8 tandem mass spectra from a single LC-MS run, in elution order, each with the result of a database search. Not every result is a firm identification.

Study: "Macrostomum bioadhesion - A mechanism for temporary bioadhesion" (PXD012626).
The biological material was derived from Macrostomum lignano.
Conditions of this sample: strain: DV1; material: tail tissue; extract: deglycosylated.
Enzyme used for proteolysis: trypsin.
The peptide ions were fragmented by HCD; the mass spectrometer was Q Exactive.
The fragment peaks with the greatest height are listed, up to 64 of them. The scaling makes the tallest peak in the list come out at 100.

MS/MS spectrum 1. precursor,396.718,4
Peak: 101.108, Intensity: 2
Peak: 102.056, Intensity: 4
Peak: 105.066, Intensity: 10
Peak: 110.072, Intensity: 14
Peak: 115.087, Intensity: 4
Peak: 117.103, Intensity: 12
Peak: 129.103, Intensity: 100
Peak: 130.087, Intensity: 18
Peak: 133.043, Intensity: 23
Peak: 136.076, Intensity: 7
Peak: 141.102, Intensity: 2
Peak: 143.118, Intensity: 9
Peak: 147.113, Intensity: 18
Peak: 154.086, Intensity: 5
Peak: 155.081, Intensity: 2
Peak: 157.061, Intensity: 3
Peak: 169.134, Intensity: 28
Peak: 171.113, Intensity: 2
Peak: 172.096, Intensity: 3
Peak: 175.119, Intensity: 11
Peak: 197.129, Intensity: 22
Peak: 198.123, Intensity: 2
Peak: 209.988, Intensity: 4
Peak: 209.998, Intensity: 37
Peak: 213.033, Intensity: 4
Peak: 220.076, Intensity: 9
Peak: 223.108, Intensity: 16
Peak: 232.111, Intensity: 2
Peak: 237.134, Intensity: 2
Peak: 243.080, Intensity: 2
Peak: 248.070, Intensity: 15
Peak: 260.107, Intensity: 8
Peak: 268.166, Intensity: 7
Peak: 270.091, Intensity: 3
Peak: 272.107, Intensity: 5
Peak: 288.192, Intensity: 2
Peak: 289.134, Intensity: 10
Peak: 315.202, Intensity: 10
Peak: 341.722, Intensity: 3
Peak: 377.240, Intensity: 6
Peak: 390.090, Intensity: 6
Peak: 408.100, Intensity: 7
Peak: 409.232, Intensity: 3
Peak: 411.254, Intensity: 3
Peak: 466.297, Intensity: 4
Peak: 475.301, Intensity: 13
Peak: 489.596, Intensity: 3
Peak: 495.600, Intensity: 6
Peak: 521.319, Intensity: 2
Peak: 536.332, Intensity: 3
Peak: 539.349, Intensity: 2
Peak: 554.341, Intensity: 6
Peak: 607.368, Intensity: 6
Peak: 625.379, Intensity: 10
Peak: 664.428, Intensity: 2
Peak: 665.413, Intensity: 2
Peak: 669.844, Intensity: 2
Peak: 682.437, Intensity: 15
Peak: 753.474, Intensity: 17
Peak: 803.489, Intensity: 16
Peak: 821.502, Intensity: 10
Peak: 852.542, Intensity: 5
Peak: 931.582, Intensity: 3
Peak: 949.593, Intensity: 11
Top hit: unknown
Observed mass: 1582.843 Da

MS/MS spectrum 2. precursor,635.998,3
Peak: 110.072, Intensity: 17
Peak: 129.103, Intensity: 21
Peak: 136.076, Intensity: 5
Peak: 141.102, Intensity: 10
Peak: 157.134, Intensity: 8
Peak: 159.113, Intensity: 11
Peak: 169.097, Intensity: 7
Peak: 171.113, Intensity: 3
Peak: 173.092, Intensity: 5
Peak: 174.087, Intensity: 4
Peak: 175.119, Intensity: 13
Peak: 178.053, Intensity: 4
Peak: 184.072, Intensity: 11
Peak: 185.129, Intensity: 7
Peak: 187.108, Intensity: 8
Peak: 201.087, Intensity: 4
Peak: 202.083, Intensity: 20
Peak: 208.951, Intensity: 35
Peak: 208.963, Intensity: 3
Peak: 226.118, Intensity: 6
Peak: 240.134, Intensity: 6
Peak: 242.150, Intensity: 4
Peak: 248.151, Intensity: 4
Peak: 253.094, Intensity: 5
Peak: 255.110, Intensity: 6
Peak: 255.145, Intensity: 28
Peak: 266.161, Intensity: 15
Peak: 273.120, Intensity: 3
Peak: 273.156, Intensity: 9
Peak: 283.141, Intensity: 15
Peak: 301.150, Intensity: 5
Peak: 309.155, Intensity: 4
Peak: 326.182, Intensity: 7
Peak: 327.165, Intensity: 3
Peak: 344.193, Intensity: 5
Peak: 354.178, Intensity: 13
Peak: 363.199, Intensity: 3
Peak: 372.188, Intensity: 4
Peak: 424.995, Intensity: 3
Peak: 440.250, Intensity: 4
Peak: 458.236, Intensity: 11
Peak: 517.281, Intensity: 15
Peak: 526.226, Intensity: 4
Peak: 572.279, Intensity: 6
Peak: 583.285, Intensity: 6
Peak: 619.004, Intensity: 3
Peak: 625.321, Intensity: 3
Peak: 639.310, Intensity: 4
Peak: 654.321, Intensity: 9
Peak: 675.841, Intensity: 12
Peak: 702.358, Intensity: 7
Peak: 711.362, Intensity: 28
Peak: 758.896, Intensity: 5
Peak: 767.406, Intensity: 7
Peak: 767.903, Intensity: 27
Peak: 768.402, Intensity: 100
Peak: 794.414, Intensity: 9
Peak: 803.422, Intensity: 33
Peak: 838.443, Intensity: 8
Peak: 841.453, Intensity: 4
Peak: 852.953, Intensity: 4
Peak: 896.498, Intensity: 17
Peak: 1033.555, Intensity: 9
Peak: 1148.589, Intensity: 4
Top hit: GGSVALATTDHKPVNPGER - 99%
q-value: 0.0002; Observed mass: 1904.972 Da; Residues the ladder does not order: G1-S3, P13-V14, P16-E18
Peak assignments:
- 175.119: y1
- 458.236: y4
- 572.279: y5
- 768.402: y7
- 896.498: y8
- 1033.555: y9
- 517.281: y9++
- 1148.589: y10
- 625.321: y11++
- 675.841: y12++
- 711.362: y13++
- 767.903: y14++
- 803.422: y15++
- 852.953: y16++
- 202.083: b3
- 301.150: b4
- 372.188: b5
- 654.321: y6-NH3
- 702.358: y13-H2O++
- 758.896: y14-H2O++
- 794.414: y15-H2O++
- 184.072: b3-H2O
- 283.141: b4-H2O
- 354.178: b5-H2O
- 174.087: a3
- 273.156: a4
- 344.193: a5
- 157.134: internal AL-CO
- 159.113: internal SV-CO
- 169.097: internal SV-H2O
- 171.113: internal VA
- 173.092: internal AT
- 185.129: internal AL
- 187.108: internal SV
- 253.094: internal DH
- 266.161: internal HK
- 110.072: imm. H

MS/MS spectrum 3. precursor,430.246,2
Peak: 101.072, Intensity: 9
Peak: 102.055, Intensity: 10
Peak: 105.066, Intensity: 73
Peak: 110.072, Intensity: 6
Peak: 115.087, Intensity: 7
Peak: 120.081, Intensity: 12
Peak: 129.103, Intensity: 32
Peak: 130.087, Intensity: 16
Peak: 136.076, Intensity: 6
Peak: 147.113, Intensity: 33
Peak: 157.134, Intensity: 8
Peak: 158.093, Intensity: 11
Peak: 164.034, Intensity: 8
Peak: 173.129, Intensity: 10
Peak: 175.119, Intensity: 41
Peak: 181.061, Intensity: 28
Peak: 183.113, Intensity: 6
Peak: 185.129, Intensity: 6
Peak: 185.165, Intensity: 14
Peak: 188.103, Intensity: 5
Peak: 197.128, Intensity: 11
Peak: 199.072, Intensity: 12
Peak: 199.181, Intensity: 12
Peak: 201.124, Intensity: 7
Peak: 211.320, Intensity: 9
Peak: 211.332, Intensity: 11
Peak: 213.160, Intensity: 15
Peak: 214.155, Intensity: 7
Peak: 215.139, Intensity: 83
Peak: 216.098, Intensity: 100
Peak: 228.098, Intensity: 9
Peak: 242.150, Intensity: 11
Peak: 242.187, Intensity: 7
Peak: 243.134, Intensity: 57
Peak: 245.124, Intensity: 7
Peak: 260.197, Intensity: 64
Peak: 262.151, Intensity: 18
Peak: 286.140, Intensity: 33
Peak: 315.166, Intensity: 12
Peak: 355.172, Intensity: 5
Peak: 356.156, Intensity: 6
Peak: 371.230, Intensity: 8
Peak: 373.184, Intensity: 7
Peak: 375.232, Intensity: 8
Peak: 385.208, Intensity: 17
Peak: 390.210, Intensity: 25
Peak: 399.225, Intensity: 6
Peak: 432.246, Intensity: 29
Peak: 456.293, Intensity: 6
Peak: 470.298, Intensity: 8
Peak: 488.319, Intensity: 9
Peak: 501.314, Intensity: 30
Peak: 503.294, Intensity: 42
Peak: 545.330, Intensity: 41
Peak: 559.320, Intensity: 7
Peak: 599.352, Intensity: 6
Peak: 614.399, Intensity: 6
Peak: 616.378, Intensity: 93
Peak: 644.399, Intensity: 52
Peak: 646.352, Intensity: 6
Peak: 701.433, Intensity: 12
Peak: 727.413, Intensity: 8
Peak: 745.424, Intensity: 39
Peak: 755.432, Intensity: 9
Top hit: SQVLGDLK - 75%
Observed mass: 858.477 Da
Peak assignments:
- 147.113: y1
- 260.197: y2
- 432.246: y4
- 545.330: y5
- 644.399: y6
- 216.098: b2
- 315.166: b3
- 129.103: y1-H2O
- 130.087: y1-NH3
- 242.187: y2-H2O
- 755.432: y7-NH3
- 199.072: b2-NH3
- 188.103: a2
- 286.140: internal LGD
- 385.208: internal VLGD
- 399.225: internal LGDL
- 101.072: imm. Q

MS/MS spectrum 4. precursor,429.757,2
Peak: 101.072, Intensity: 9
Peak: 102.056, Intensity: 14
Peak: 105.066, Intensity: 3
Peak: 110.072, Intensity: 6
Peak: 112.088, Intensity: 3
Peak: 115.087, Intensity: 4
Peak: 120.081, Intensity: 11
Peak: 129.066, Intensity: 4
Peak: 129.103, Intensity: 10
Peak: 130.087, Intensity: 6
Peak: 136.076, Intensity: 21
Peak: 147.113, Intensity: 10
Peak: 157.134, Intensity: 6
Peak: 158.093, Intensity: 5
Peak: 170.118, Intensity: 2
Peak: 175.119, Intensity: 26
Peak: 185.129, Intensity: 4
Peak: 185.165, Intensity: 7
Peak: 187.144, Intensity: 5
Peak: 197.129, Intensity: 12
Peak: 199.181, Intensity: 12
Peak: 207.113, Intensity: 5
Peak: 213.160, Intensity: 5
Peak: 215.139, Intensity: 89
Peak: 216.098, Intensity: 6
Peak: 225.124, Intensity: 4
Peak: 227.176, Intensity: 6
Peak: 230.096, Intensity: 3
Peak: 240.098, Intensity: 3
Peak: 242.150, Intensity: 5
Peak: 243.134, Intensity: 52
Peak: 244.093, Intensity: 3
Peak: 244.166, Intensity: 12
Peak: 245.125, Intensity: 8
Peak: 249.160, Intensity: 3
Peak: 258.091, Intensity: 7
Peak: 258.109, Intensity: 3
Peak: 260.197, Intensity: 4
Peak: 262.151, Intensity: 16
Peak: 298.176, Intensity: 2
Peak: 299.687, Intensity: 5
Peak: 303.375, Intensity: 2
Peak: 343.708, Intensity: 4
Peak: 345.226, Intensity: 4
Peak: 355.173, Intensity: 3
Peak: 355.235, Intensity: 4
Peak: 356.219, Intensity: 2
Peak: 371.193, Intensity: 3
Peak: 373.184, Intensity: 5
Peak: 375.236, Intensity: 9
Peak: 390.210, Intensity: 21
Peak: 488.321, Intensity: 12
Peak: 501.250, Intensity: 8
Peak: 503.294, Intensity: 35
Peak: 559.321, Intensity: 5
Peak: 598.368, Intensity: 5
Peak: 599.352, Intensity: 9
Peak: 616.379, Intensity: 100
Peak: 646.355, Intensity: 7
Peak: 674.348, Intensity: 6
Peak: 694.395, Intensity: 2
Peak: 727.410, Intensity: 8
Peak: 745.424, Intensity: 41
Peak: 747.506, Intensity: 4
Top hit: LELIQSR - 90%
Observed mass: 857.499 Da; Residues the ladder does not order: none
Peak assignments:
- 175.119: y1
- 262.151: y2
- 390.210: y3
- 503.294: y4
- 616.379: y5
- 745.424: y6
- 243.134: b2
- 356.219: b3
- 158.093: y1-NH3
- 245.125: y2-NH3
- 373.184: y3-NH3
- 598.368: y5-H2O
- 599.352: y5-NH3
- 299.687: y5-H2O++
- 727.410: y6-H2O
- 225.124: b2-H2O
- 215.139: a2
- 199.181: internal LI-CO
- 216.098: internal QS
- 227.176: internal LI
- 242.150: internal IQ
- 355.235: internal LIQ
- 101.072: imm. Q
- 102.056: imm. E
- 112.088: imm. R-NH3

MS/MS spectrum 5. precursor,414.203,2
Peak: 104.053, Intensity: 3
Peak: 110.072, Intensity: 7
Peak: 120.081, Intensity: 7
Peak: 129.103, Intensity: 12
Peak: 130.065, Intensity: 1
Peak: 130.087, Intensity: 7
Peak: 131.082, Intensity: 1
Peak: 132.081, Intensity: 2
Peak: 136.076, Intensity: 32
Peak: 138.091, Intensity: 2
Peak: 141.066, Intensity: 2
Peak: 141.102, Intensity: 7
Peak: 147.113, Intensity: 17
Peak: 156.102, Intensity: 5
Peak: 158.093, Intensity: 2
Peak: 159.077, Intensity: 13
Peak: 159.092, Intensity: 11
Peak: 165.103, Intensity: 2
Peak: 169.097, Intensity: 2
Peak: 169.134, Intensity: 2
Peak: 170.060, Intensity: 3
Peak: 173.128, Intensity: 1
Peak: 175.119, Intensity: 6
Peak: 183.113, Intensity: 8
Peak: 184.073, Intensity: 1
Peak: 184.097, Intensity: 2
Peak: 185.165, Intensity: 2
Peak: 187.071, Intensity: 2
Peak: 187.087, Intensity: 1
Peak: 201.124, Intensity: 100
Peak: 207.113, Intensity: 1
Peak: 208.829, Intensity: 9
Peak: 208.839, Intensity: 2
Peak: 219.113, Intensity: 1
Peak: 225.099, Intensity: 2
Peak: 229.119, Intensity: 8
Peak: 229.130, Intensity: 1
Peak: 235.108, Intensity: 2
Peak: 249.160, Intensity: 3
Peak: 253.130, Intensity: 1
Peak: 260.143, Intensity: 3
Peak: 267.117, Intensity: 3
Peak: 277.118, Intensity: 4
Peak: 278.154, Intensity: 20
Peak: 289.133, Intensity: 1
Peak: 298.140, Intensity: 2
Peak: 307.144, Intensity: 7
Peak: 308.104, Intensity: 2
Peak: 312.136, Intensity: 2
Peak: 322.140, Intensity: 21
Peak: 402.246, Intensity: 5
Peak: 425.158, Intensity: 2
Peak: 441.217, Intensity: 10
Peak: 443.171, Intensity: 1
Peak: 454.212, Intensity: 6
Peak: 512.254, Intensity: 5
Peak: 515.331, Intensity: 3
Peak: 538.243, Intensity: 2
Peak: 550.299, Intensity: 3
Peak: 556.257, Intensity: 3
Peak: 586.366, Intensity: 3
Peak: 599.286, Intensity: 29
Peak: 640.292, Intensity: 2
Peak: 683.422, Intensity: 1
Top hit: DLSAYMK - 90%
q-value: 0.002; Source protein: Uncharacterized protein (BOX15_Mlig012489g1, A0A267EPZ4); Species: Macrostomum lignano; Observed mass: 826.391 Da; Residues the ladder does not order: D1-L2
Peak assignments:
- 147.113: y1
- 278.154: y2
- 441.217: y3
- 512.254: y4
- 599.286: y5
- 229.119: b2
- 129.103: y1-H2O
- 130.087: y1-NH3
- 260.143: y2-H2O
- 298.140: b3-H2O
- 201.124: a2
- 131.082: internal SA-CO
- 141.066: internal SA-H2O
- 159.077: internal SA
- 207.113: internal AY-CO
- 235.108: internal AY
- 322.140: internal SAY
- 104.053: imm. M
- 136.076: imm. Y

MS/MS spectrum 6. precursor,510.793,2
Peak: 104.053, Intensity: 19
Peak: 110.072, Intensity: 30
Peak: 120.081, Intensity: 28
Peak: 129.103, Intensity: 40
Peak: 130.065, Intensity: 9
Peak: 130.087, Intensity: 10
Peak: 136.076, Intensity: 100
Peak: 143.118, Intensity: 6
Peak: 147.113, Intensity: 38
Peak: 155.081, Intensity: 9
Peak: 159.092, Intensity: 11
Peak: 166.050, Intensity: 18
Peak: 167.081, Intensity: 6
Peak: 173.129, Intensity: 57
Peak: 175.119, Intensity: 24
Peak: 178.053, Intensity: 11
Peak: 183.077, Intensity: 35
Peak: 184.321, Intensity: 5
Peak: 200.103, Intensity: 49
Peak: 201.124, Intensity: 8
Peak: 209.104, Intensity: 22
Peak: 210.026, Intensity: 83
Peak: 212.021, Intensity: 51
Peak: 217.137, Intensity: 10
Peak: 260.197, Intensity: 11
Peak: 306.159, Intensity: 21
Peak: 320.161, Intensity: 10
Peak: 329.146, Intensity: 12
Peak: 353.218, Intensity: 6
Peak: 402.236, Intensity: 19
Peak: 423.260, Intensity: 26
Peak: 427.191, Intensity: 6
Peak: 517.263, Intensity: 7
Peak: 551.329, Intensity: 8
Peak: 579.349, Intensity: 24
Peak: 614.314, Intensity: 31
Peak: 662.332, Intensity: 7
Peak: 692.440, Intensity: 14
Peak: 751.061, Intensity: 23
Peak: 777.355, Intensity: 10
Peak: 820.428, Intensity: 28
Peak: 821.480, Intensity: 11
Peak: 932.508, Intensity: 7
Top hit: AQELGVYLK - 85%
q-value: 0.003; Source protein: EF-hand domain-containing protein (BOX15_Mlig009131g1, A0A267GBJ9); Species: Macrostomum lignano; Observed mass: 1019.571 Da; Residues the ladder does not order: A1-Q2, G5-V6
Peak assignments:
- 147.113: y1
- 260.197: y2
- 423.260: y3
- 579.349: y5
- 692.440: y6
- 821.480: y7
- 200.103: b2
- 329.146: b3
- 129.103: y1-H2O
- 130.087: y1-NH3
- 402.236: y7-H2O++
- 932.508: y8-NH3
- 183.077: b2-NH3
- 320.161: internal GVY
- 136.076: imm. Y

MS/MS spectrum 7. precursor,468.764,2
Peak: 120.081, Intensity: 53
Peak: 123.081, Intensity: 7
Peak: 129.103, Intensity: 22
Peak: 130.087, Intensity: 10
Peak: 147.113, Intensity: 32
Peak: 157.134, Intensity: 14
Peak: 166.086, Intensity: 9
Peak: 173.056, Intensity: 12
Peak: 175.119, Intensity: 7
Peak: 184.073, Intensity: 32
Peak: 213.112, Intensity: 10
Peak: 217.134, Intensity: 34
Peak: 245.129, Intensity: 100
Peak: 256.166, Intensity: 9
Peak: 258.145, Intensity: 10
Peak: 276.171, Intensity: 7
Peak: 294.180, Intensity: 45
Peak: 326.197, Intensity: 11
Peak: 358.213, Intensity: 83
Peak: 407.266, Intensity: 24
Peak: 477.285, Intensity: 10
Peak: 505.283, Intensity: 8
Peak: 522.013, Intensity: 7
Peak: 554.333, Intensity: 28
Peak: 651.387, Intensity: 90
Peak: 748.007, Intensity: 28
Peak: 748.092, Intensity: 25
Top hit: DGLPFLFK - 98%
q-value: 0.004; Observed mass: 935.513 Da; Residues the ladder does not order: D1-G2
Peak assignments:
- 147.113: y1
- 294.180: y2
- 407.266: y3
- 554.333: y4
- 651.387: y5
- 326.197: y5++
- 173.056: b2
- 129.103: y1-H2O
- 130.087: y1-NH3
- 276.171: y2-H2O
- 258.145: a3
- 217.134: internal PF-CO
- 245.129: internal PF
- 358.213: internal LPF
- 505.283: internal PFLF
- 120.081: imm. F

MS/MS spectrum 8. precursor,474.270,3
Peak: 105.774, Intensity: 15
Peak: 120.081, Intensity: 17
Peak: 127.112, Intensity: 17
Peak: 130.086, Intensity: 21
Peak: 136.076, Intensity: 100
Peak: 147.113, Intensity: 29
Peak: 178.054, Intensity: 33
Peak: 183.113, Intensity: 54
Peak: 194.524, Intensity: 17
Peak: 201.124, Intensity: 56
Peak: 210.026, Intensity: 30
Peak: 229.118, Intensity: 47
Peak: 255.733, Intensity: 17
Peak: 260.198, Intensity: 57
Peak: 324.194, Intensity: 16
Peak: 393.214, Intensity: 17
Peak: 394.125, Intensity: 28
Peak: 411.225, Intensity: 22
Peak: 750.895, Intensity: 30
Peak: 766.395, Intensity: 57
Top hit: unknown
Observed mass: 1419.788 Da